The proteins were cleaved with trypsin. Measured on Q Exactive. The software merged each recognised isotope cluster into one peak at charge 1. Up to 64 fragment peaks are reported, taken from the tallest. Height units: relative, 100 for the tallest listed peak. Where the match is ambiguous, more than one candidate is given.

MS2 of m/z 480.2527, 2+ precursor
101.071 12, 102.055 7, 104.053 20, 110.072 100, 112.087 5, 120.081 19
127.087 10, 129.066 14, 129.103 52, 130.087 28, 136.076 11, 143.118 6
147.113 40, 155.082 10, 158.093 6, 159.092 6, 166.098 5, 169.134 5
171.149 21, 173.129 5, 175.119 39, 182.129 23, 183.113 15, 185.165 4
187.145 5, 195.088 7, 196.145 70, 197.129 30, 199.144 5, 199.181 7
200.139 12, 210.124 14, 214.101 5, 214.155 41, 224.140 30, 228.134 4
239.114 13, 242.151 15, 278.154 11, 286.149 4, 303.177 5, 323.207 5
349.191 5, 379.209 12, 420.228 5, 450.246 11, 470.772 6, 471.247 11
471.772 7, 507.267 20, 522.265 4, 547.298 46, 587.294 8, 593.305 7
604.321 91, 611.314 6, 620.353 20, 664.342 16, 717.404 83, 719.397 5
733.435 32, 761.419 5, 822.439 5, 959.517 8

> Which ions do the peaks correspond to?
147.113 = y1 +K | 278.154 = y2 +M | 349.191 = y3 +A | 420.228 = y4 +A | 822.439 = y8 | 239.114 = b2 +HT | 214.101 = b4^2+ +ST | 611.314 = b6 +LA | 129.103 = y1-H2O | 130.087 = y1-NH3 | 522.265 = b5-H2O | 593.305 = b6-H2O | 664.342 = b7-H2O | 471.247 = prec-H2O^2+ | 104.053 = immonium M | 110.072 = immonium H

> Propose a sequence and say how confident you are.
HTSTLAAMK, probability 99%

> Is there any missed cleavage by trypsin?
No, none.